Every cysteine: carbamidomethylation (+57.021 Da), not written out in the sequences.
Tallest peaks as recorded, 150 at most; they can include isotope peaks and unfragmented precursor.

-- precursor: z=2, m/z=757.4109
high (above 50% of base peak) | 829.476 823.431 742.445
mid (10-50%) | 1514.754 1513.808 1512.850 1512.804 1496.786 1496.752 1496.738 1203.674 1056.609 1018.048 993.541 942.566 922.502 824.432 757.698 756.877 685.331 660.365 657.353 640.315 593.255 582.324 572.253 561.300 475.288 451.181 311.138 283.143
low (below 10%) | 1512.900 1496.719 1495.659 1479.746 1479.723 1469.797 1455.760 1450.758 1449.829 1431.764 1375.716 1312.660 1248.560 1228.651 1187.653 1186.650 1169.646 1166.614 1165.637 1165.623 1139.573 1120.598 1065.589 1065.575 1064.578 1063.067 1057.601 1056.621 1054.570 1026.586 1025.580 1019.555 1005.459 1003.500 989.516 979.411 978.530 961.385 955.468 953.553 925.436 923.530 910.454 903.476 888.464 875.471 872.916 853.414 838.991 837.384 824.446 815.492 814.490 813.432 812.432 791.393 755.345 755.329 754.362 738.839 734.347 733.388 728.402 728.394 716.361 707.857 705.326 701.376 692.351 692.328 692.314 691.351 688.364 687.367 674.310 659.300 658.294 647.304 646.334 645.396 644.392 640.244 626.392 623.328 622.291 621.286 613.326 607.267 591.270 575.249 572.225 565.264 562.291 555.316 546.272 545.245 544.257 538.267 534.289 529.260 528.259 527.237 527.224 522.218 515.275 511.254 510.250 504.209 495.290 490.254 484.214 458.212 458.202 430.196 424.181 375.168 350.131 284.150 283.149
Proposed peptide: FYFNISPAVNITK
Confidence: 99%
PTMs: none | Chemical formula: C73H108N16O19 | Bond coverage: 6 of 12
Peak labels:
a2	283.143
b2	311.138
b3	458.212
y4	475.288
int. PAVNI	495.290
int. YFNI	538.267
a4	544.257
b4	572.253
b5	685.331
y7	742.445
b6-H2O	754.362
b6-NH3	755.345
y8	829.476
y9	942.566
y10	1056.609
y11-NH3	1186.650
y11-NH3 isotope	1187.653
y11	1203.674
precursor	1513.808

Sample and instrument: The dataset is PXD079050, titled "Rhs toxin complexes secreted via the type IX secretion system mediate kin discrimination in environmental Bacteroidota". Derived from Chryseobacterium nematophagum. Recorded for this sample: material: culture supernatant (secreted proteins); time: overnight culture; extract: TCA precipitation. Enzyme: trypsin. These spectra were measured on timsTOF HT.